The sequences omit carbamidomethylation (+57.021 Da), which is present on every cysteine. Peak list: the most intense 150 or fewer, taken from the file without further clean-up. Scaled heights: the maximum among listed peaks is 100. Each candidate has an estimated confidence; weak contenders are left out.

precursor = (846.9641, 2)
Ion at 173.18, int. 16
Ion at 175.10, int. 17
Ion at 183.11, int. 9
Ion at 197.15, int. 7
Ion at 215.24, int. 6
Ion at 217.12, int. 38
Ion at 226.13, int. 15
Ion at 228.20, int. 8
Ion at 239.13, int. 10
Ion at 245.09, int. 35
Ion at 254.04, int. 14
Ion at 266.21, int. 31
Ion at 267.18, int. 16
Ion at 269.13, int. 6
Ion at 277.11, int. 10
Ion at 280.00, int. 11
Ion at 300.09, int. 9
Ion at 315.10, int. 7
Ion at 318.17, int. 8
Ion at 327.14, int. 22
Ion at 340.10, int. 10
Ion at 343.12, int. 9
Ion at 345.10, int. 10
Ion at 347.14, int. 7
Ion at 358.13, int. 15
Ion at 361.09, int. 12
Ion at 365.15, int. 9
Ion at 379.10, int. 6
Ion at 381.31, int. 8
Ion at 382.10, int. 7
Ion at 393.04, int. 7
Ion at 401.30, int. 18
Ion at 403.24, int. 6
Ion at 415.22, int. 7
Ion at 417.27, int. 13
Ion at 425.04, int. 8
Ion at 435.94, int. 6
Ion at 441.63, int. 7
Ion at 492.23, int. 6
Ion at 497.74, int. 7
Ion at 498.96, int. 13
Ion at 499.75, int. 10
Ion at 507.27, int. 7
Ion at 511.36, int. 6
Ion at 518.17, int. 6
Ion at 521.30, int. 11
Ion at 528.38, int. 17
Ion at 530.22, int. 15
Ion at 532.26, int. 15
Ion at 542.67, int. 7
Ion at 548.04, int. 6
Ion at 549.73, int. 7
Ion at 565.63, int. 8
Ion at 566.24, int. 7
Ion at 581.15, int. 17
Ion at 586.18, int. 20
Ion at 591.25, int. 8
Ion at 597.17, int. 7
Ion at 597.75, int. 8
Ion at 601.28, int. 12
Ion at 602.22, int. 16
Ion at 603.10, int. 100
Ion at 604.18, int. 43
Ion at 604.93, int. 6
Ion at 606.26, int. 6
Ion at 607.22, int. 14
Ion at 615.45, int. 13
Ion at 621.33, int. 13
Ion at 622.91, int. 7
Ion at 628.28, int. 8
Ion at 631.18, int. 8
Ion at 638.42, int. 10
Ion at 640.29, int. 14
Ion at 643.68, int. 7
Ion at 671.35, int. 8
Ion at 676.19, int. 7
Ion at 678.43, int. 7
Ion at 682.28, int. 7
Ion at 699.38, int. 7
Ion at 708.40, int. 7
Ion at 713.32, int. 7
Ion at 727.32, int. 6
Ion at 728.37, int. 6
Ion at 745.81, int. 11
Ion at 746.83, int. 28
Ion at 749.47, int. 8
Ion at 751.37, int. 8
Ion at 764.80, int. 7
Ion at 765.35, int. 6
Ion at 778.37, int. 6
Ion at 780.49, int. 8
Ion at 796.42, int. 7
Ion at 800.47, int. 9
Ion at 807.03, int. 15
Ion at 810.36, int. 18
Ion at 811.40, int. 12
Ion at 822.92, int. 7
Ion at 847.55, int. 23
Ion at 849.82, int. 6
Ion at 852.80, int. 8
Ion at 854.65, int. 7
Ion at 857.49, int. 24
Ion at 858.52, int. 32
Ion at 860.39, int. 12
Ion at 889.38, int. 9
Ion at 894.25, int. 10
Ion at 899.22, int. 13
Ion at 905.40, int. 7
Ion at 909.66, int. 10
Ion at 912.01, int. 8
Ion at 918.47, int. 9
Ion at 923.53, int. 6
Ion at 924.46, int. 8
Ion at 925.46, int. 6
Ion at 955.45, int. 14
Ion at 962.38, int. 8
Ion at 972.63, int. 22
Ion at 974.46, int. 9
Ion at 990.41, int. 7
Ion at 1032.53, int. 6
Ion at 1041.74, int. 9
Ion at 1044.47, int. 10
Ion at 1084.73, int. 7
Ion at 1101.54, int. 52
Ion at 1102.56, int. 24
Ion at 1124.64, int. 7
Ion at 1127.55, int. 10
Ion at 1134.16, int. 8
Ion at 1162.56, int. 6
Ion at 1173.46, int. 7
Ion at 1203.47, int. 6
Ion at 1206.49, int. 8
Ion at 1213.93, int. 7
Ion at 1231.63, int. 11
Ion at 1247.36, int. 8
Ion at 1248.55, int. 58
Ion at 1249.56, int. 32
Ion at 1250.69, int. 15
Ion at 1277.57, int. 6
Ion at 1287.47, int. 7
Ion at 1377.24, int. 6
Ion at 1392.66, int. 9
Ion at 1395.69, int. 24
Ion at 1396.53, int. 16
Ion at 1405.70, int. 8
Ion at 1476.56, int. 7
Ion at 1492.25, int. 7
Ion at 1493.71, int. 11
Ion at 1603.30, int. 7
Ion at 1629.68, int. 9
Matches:
1) SLPFFEDELTLILR (0.99)
Modified residues: none; Theoretical neutral mass: 1691.9134 Da; Mass error: +0.1 ppm; Explained intensity: 22%; Bonds covered: 10 of 13; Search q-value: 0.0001; From protein: Tetratricopeptide TPR_2 (Tery_3239, Q10ZH0); Residues: 893-906; Precursor neutral mass: 1691.914 Da; Residues the ladder does not order: S1-L2, E8-L9, T10-L11
Fragment ions: 1248.55 y10+ | 1101.54 y9+ | 1249.56 y10+ 13C | 746.83 y12++ | 857.49 y7+ | 1102.56 y9+ 13C | 1395.69 y11+ | 972.63 y8+ | 401.30 y3+ | 175.10 y1+ | 173.18 a2+ | 1396.53 y11+ 13C | 955.45 y8-NH3+ | 417.27 a4+ | 615.45 y5+ | 1231.63 y10-NH3+ | 183.11 b2-H2O+ | 1405.70 b12+

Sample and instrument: Sample source (organism): Trichodesmium erythraeum IMS101. Experimental condition: strain: IMS101. The peptides result from digestion with trypsin. Mass spectrometer used: Orbitrap Fusion. Low-resolution MS/MS; allow 0.5 m/z on fragment masses.